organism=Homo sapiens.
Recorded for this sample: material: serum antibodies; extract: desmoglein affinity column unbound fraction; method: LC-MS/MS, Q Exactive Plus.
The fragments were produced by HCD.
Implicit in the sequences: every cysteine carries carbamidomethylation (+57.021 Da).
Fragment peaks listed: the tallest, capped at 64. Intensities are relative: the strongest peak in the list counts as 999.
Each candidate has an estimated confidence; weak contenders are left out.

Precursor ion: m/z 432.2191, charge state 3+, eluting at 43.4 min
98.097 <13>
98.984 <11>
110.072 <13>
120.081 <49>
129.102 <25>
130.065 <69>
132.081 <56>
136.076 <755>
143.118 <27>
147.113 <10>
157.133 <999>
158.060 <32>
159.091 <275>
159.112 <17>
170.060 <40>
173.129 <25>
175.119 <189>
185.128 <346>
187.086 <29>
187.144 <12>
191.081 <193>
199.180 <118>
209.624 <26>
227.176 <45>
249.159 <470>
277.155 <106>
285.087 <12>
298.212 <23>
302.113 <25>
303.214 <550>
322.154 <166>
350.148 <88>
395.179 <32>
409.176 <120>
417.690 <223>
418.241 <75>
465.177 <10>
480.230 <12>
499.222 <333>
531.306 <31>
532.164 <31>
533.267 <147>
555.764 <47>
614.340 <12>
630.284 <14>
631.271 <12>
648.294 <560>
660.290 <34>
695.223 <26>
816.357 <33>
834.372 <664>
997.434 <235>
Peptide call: ALIYWDDDKR
P(correct): 99%
Molecular formula: C59H87N15O18 | Theoretical neutral mass: 1293.6354 Da | Error: +0.1 ppm | Share of listed intensity explained: 90% | Bonds covered: 8 of 9 | From protein: Immunoglobulin heavy variable 2-5 (IGHV2-5, P01817) | Protein positions: 70-79 | Protein's organism: Homo sapiens | Neutral mass: 1293.635 Da
Fragment assignments: 157.133: a2, 136.076: immonium Y, 834.372: y6, 648.294: y5, 303.214: y2, 249.159: IY-CO internal, 185.128: b2, 499.222: y7 2+, 159.091: immonium W, 997.434: y7, 417.690: y6 2+, 175.119: y1, 322.154: YW-CO internal, 533.267: y4, 409.176: y6-NH3 2+, 199.180: LI-CO internal, 277.155: IY internal, 350.148: YW internal, 418.241: y3, 555.764: y8 2+, 227.176: LI internal, 816.357: y6-H2O, 532.164: WDDD internal, 209.624: y3 2+, 302.113: WD internal, 298.212: b3, 630.284: y5-H2O, 631.271: y5-NH3, 465.177: YWD internal